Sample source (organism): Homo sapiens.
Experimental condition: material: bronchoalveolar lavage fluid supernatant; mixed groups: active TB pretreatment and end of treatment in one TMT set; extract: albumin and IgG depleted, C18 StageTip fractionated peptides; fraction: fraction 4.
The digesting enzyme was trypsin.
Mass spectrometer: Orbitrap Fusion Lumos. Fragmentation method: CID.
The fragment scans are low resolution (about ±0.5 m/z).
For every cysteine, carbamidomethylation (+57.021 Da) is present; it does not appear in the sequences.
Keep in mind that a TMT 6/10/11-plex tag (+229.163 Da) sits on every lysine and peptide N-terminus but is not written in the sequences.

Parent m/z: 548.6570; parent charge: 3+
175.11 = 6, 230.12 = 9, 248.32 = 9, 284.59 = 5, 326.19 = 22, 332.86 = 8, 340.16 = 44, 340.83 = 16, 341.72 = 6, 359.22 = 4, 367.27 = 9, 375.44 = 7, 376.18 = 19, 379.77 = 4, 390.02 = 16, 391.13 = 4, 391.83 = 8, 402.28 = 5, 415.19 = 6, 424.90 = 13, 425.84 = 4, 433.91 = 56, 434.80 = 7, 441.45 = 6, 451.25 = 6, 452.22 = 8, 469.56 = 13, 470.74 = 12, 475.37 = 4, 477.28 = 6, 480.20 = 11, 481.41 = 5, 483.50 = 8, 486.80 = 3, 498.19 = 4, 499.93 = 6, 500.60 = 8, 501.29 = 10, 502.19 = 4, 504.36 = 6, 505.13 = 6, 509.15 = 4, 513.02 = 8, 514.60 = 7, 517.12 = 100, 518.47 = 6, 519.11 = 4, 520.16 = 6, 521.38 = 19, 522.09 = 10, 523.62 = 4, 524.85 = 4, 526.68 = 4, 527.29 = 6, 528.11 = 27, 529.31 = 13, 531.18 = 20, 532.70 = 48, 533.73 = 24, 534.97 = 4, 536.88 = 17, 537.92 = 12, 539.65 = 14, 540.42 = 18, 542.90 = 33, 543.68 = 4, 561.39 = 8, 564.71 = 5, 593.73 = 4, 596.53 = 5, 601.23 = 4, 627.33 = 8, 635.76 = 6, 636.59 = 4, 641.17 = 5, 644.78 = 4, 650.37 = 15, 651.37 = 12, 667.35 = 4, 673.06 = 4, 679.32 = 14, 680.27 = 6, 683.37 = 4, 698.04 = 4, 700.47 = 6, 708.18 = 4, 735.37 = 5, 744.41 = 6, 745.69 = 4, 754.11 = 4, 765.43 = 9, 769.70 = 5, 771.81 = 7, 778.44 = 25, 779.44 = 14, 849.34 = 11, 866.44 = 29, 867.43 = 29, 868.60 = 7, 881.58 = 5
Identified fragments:
y1 175.11
y8 866.44
y8 2+ 433.91
y9 2+ 483.50
b1 367.27
b2 480.20
b4 679.32
b4 2+ 340.16
b5 778.44
b5 2+ 390.02
b10 2+ 650.37
precursor-H2O 3+ 542.90
b4 iso1 680.27
b5 iso1 779.44
Putative IDs:
1. HLAQVPSHTVVAR | near certain
Mods: only the fixed ones; Calculated mass: 1642.9470 Da; Precursor mass error: +1.3 ppm; Share of listed intensity explained: 26%; Backbone bonds with an ion: 6 of 12; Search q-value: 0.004; Source protein: Serotransferrin (TF, P02787); Species: Homo sapiens; Precursor neutral mass: 1642.949 Da; Order taken from the database: A3-Q4, P6-V10, V11-A12